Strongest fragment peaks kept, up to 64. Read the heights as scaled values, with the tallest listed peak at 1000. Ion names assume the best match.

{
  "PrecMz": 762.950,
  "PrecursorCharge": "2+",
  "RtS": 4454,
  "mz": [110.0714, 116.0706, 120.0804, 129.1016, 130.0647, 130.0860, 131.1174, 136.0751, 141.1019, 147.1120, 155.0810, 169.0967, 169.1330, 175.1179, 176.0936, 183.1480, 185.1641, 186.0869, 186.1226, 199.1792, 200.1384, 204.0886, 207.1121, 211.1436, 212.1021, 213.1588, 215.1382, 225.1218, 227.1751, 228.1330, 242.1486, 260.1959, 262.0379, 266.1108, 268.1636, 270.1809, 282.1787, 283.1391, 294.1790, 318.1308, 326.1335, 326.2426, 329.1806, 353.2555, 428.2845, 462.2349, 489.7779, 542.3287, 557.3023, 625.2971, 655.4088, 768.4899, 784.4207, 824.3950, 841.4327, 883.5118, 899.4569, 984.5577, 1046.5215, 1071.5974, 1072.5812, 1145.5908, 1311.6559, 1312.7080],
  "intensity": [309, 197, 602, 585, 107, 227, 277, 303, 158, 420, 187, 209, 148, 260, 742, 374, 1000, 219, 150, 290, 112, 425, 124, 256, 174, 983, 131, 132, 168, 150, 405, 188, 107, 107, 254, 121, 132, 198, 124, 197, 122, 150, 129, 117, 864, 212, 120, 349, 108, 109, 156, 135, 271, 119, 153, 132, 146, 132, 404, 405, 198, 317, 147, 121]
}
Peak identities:
- 147.1120: y1
- 260.1959: y2
- 428.2845: y4
- 542.3287: y5
- 655.4088: y6
- 768.4899: y7
- 883.5118: y8
- 984.5577: y9
- 1071.5974: y10
- 213.1588: b2
- 326.2426: b3
- 129.1016: y1-H2O
- 130.0860: y1-NH3
- 185.1641: a2
- 282.1787: int(PAL)
- 283.1391: int(NPA)
- 329.1806: int(LQS)
Possible sequences:
1. LVLQSTDLLNPALK	0.99
Matched intensity: 38%
Bond coverage: 11 of 13
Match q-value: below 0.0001
Species: Nitrospira moscoviensis
Precursor neutral mass: 1523.885 Da

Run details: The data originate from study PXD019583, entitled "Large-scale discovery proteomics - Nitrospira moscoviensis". Sample source (organism): Nitrospira moscoviensis. The peptides result from digestion with trypsin. Spectra from Q Exactive.